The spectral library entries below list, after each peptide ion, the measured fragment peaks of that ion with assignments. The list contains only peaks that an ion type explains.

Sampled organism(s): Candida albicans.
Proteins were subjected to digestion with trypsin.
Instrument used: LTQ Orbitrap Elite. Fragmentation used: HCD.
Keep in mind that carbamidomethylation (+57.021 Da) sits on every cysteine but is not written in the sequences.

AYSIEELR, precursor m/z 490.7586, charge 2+
(102.056, 1%) = immonium E
(112.088, 2%) = immonium R-NH3
(136.077, 100%) = immonium Y
(158.093, 5%) = y1-NH3
(173.130, 15%) = int(SI-CO)
(175.120, 14%) = y1
(201.125, 5%) = int(SI)
(207.114, 69%) = a2
(215.140, 6%) = int(IE-CO)
(223.109, 3%) = int(YS-CO)
(235.109, 15%) = b2
(243.135, 2%) = int(IE)
(251.104, 3%) = int(YS)
(259.094, 3%) = int(EE)
(271.178, 4%) = y2-NH3
(288.205, 18%) = y2
(304.131, 5%) = b3-H2O
(322.141, 4%) = b3
(330.165, 2%) = int(SIE)
(372.180, 1%) = int(IEE)
(417.249, 8%) = y3
(459.214, 3%) = int(SIEE)
(528.281, 2%) = y4-H2O
(546.292, 23%) = y4
(659.376, 13%) = y5
(728.398, 2%) = y6-H2O
(746.409, 66%) = y6
(891.461, 1%) = y7-H2O
(909.470, 2%) = y7
Confidence: 99%

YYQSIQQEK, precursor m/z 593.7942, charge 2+
(101.072, 12%) = immonium Q
(101.108, 2%) = immonium K
(102.056, 4%) = immonium E
(129.103, 24%) = y1-H2O
(130.087, 10%) = y1-NH3
(136.077, 100%) = immonium Y
(147.114, 14%) = y1
(173.130, 2%) = int(SI-CO)
(198.089, 2%) = int(QS-H2O)
(201.124, 2%) = int(SI)
(216.100, 3%) = int(QS)
(240.098, 3%) = int(QE-H2O)
(258.110, 2%) = int(QE)
(258.147, 7%) = y2-H2O
(276.157, 6%) = y2
(292.131, 4%) = int(YQ)
(299.141, 37%) = a2
(311.173, 2%) = int(QSI-H2O)
(327.136, 4%) = b2
(329.183, 4%) = int(QSI)
(386.206, 4%) = y3-H2O
(387.190, 6%) = y3-NH3
(404.216, 5%) = y3
(421.725, 4%) = y7-H2O^2
(457.246, 4%) = int(QSIQ)
(514.269, 4%) = y4-H2O
(515.250, 8%) = y4-NH3
(532.276, 6%) = y4
(645.359, 5%) = y5
(732.392, 16%) = y6
(842.445, 4%) = y7-H2O
(843.427, 13%) = y7-NH3
(860.451, 10%) = y7
(1023.520, 3%) = y8
Confidence: 99%

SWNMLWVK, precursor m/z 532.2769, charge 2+
(129.103, 30%) = y1-H2O
(130.087, 21%) = y1-NH3
(147.114, 38%) = y1
(159.093, 47%) = immonium W
(246.125, 100%) = a2
(246.182, 21%) = y2
(274.120, 33%) = b2
(359.177, 43%) = int(NML)
(388.163, 7%) = b3
(431.214, 8%) = int(MLW)
(432.264, 23%) = y3
(545.258, 13%) = int(WNML)
(545.354, 14%) = y4
(676.391, 9%) = y5
(773.407, 6%) = y6-NH3
(790.432, 31%) = y6
Confidence: 99%

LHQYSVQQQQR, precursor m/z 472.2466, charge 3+
(101.072, 55%) = immonium Q
(110.072, 34%) = immonium H
(136.077, 100%) = immonium Y
(158.093, 11%) = y1-NH3
(175.120, 49%) = y1
(223.157, 10%) = a2
(251.152, 68%) = b2
(286.153, 17%) = y2-NH3
(303.179, 21%) = y2
(361.153, 9%) = int(QYS-H2O)
(379.164, 8%) = int(QYS)
(379.211, 46%) = b3
(414.211, 15%) = y3-NH3
(431.239, 41%) = y3
(541.290, 8%) = y4-H2O
(542.274, 37%) = b4
(559.298, 72%) = y4
(611.297, 36%) = b5-H2O
(629.307, 27%) = b5
(670.331, 50%) = y5-NH3
(687.357, 51%) = y5
(710.364, 14%) = b6-H2O
(728.378, 9%) = b6
Confidence: 99%

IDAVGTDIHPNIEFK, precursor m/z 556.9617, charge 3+
(102.056, 19%) = immonium E
(110.072, 65%) = immonium H
(120.082, 83%) = immonium F
(129.103, 100%) = y1-H2O
(130.087, 38%) = y1-NH3
(147.114, 74%) = y1
(201.125, 68%) = a2
(229.120, 68%) = b2
(294.183, 30%) = y2
(300.157, 40%) = b3
(635.829, 11%) = y11^2
(747.408, 47%) = y6
(884.466, 18%) = y7
Confidence: 99%